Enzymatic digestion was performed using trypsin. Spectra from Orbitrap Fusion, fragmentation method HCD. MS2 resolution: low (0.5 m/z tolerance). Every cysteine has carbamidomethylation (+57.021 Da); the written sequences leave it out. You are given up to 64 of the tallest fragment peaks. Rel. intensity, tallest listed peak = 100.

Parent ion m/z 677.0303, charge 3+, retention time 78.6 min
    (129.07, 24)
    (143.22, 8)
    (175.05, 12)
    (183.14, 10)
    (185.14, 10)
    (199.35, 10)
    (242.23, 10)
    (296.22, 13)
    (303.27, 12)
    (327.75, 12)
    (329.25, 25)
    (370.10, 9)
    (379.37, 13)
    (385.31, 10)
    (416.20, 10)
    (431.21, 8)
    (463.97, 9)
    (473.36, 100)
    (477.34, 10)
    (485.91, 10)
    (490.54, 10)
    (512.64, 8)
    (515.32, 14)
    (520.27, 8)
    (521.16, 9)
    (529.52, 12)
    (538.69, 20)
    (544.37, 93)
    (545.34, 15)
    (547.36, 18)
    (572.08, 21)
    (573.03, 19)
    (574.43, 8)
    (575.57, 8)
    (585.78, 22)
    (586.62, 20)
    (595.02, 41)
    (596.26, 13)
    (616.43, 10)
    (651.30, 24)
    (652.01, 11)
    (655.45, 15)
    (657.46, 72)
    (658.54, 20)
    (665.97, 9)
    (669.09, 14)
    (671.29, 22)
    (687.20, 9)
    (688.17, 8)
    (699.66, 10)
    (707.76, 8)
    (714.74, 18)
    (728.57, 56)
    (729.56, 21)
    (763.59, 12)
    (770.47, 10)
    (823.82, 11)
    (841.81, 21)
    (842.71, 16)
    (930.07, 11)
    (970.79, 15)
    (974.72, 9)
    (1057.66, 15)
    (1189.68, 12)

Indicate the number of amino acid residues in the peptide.
Number of residues: 19.

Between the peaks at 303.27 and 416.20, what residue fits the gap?
The spacing comes out at 112.93. That corresponds to leucine or isoleucine (L/I), residue mass 113.08.

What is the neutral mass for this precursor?
2028.069 Da, i.e. (m/z − 1.00728) × 3.

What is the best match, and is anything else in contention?
KLEAGECDATLLALAGLQR
Confidence: 0.99

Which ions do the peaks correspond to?
- y2-H2O++, 143.22
- y1+, 175.05
- b2+, 242.23
- y2+, 303.27
- y6++, 329.25
- y3+, 416.20
- y4+, 473.36
- y5+, 544.37
- y5+ M+1, 545.34
- b11++, 595.02
- b12++, 651.30
- y6+, 657.46
- y6+ M+1, 658.54
- parent-H2O+++, 671.29
- b13++, 687.20
- y7+, 728.57
- y7+ M+1, 729.56

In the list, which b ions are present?
b2, b11, b12 and b13.

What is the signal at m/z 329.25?
The ion observed at m/z 329.25 is y6++. It represents the last 6 residues (LAGLQR), charge 2+.

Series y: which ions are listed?
y1, y2, y3, y4, y5, y6 and y7.

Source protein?
Porphobilinogen deaminase (hemC, A0AAX3WET6), residues 160 to 178.